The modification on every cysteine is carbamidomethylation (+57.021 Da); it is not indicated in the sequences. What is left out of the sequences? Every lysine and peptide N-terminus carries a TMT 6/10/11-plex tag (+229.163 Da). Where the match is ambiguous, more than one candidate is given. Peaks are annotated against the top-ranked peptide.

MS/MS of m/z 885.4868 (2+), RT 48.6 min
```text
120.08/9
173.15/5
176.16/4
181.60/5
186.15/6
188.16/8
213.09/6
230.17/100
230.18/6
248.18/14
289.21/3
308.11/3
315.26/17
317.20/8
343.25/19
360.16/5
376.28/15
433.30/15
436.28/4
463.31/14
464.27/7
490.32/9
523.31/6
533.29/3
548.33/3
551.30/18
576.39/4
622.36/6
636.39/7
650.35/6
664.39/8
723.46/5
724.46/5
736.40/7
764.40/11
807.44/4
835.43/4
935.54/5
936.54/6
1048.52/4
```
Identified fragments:
m/z 376.28: y1 +K
m/z 463.31: y2 +S
m/z 576.39: y3 +I
m/z 723.46: y4 +F
m/z 935.54: y6 +PD
m/z 343.25: b1 +I
m/z 490.32: b2 +F
m/z 650.35: b3 +C
m/z 764.40: b4 +N
m/z 835.43: b5 +A
m/z 315.26: a1
m/z 622.36: a3
m/z 736.40: a4
m/z 807.44: a5
m/z 360.16: internal-PDF
m/z 120.08: imm. F
m/z 230.17: whole tag
m/z 936.54: y6 iso1
Putative IDs: {"IFCNAPDFISK": "very strong"}
Modified residues: only the fixed ones; Theoretical neutral mass: 1768.9588 Da; Precursor mass error: +0.2 ppm; Intensity explained: 63%; Taxon: Rattus norvegicus; Precursor neutral mass: 1768.959 Da; Order not shown by the fragments: P6-D7

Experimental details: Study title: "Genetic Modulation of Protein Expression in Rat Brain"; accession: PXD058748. Organism of origin: Rattus norvegicus. Experimental condition: material: whole brain. The digesting enzyme was trypsin. Fragmentation by HCD; spectra measured on Orbitrap Fusion.